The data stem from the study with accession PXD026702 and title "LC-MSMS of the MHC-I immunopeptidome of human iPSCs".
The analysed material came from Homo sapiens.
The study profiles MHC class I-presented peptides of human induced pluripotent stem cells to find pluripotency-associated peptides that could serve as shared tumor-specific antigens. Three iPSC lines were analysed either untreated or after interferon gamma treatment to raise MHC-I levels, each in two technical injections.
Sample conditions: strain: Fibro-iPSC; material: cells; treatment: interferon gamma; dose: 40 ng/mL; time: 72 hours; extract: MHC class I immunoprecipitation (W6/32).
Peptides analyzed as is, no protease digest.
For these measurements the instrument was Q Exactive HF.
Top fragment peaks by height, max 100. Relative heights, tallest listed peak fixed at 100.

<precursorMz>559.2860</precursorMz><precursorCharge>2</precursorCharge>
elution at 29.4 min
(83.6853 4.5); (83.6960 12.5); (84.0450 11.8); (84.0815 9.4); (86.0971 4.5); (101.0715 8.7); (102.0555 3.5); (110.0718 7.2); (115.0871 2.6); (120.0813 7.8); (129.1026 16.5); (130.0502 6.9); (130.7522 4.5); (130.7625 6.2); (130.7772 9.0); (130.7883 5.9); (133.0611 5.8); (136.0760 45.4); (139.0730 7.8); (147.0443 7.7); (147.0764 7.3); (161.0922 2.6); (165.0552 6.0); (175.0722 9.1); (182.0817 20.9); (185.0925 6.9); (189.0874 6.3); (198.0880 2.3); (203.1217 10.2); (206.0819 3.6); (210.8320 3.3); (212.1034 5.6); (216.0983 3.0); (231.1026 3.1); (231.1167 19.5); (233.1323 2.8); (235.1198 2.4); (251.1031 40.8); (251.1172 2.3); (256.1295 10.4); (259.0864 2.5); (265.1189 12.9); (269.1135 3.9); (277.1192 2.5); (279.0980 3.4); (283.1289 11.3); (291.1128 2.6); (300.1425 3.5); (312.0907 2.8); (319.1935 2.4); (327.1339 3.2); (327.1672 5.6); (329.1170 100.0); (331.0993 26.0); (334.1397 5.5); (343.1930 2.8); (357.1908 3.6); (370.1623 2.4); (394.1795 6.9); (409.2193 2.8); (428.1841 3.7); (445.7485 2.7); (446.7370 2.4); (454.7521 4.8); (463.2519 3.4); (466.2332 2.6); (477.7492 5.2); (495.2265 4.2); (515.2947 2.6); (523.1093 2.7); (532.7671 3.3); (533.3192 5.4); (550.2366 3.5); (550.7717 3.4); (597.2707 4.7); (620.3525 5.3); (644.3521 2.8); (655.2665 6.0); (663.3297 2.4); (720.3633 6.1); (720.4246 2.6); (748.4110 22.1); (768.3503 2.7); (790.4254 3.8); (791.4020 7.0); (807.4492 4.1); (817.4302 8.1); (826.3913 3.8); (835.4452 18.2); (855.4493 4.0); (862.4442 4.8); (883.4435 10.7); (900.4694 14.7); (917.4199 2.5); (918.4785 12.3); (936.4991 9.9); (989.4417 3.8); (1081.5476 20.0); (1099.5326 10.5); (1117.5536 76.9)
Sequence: RKTFSQSTY [confident]
Molecular formula: C49H76N14O16; Error: +1.0 ppm; Bonds covered: 5 of 8; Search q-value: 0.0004; From protein: Zinc finger protein 184 (ZNF184, Q99676); Residues whose order the peaks leave open: R1-F4
Identified fragments:
  84.0450 imm Q-NH3
  84.0815 imm K-NH3
  101.0715 imm Q
  120.0813 imm F
  136.0760 imm Y
  182.0817 y1
  265.1189 y2-H2O
  283.1289 y2
  370.1623 y3
  409.2193 b7-H2O(2+)
  533.3192 b4
  550.7717 p-NH3(2+)
  620.3525 b5
  748.4110 b6
  807.4492 a7
  817.4302 b7-H2O
  835.4452 b7
  918.4785 b8-H2O
  936.4991 b8